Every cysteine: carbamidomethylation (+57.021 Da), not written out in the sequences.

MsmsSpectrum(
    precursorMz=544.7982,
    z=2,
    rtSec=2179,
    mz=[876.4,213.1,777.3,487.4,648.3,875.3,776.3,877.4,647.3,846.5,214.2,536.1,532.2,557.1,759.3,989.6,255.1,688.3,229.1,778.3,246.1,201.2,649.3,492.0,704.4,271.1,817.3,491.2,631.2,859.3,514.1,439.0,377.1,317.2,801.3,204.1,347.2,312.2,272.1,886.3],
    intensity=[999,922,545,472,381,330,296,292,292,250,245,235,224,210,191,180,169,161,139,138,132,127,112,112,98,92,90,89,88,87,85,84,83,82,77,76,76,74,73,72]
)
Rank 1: DRLGDMLIR (secure)
Mods: none; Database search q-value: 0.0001; Measured neutral mass: 1087.582 Da
Identified fragments: 487.4 = y8^2, 647.3 = y5, 532.2 = y4, 557.1 = b5, 255.1 = b2-NH3, 688.3 = b6, 704.4 = y6, 271.1 = y2-NH3, 817.3 = y7, 801.3 = b7, 886.3 = a8

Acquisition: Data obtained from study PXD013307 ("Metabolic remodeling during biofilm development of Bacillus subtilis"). organism=Bacillus subtilis subsp. subtilis NCIB 3610 = ATCC 6051 = DSM 10. Sample details: strain: NCIB 3610; material: pellicle biofilm cells; time: 32 h. Enzyme: trypsin. Fragmentation was done with HCD. Expect fragment mass errors of up to 0.5 m/z.